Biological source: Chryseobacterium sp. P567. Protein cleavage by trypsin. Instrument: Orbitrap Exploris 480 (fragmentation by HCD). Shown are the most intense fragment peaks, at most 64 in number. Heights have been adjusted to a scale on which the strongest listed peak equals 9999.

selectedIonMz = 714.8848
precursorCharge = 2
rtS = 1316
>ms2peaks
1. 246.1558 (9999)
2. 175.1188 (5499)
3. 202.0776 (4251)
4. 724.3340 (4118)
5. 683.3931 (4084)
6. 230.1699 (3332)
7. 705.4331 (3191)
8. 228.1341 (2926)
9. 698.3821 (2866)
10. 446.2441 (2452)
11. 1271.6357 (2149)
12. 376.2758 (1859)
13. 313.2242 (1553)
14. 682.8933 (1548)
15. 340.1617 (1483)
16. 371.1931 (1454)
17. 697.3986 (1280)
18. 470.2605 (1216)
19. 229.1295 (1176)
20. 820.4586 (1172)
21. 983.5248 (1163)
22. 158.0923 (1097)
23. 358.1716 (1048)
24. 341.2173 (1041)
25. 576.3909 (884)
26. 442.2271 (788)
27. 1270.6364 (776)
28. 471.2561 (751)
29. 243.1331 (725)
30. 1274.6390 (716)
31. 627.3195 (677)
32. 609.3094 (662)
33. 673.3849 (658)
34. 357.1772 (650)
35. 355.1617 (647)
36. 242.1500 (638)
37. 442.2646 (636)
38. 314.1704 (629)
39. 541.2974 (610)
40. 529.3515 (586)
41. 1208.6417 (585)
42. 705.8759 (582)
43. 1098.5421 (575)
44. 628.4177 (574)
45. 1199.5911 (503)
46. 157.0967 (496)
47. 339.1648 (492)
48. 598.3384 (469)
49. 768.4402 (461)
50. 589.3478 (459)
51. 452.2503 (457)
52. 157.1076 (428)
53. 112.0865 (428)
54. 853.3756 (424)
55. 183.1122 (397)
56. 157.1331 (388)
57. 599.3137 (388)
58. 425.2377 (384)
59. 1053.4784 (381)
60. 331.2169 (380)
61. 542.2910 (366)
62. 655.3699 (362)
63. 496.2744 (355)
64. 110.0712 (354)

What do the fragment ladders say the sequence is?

The 2+ precursor ion, m/z 714.8848, has neutral mass 1427.755 Da.

y series | from C-terminus | start H2O + H+ (19.018):
y1 376.2758: +357.2580 = K(+229.16)
y3 576.3909: +200.1151 = a gap that may be L/I + S, or T + V (this step gives no order)
y4 705.4331: +129.0422 = E
y5 820.4586: +115.0255 = a gap consistent with D
y6 983.5248: +163.0662 = Y
y7 1098.5421: +115.0173 = D
Subtract the last y ion from the whole peptide (MH+): 330.22 = T with the terminal +229.16

Reading the b ions from the N-terminus, with a proton (1.007) as the start:
b1 331.2169: +330.2096 = T with the terminal +229.16
b2 446.2441: +115.0272 = D
b3 609.3094: +163.0653 = Y
b4 724.3340: +115.0246 = a gap consistent with D
b5 853.3756: +129.0416 = E
Last b ion to MH+ minus water: 557.38 = a gap, left open

Sequence with mass gaps: [TMT6plex]-TDY<gap 115.0246>E<gap 200.1151>K[TMT6plex].

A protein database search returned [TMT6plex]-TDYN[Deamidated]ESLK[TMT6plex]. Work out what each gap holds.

- N[Deamidated]: calculated 115.027, observed 115.0246
- SL: calculated 200.116, observed 200.1151
Calculated mass 1427.755 Da; observed 1427.755 Da.

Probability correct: 99%
Peaks accounted for:
m/z 230.17: intact tag
m/z 331.22: b1+
m/z 376.28: y1+
m/z 446.24: b2+
m/z 576.39: y3+
m/z 609.31: b3+
m/z 705.43: y4+
m/z 705.88: precursor-H2O++
m/z 724.33: b4+
m/z 820.46: y5+
m/z 853.38: b5+
m/z 983.52: y6+
m/z 1098.54: y7+